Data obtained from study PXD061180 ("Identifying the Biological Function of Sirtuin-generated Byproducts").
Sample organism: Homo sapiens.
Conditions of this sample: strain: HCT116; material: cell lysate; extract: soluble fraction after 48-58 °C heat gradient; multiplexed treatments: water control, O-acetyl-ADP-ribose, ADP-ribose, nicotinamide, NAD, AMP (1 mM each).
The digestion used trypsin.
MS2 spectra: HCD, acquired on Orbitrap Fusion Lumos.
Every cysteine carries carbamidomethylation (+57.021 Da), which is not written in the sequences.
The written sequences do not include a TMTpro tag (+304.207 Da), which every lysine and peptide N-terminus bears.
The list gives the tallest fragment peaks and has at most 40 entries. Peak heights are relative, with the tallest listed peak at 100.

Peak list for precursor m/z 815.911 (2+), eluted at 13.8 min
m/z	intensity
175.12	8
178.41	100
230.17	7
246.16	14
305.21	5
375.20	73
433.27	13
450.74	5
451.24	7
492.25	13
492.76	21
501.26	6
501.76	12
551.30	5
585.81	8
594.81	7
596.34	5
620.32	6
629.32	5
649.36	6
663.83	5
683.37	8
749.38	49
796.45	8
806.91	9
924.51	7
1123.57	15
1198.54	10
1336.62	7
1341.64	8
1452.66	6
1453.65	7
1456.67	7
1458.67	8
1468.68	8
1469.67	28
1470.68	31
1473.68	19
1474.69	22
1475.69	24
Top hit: QYSLQNW[+31.9898]EAR
Estimated confidence: highly likely, 85%
Formula: C65[13C]7H108N18[15N]2O23; Matched intensity: 26%; Backbone bonds with an ion: 8 of 9; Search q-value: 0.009; Protein: Glutathione synthetase (GSS, P48637); Residues: 274-283; Species: Homo sapiens; Observed mass: 1629.807 Da; Stretches of unproven order: N6-W7
Peaks accounted for: y_3 (375.20) | y_2 (246.16) | b_1 (433.27) | y_9 (1198.54) | precursor-H2O²⁺ (806.91) | y_1 (175.12) | b_4 (796.45) | b_3 (683.37) | b_5 (924.51) | b_2 (596.34) | cleaved tag (305.21)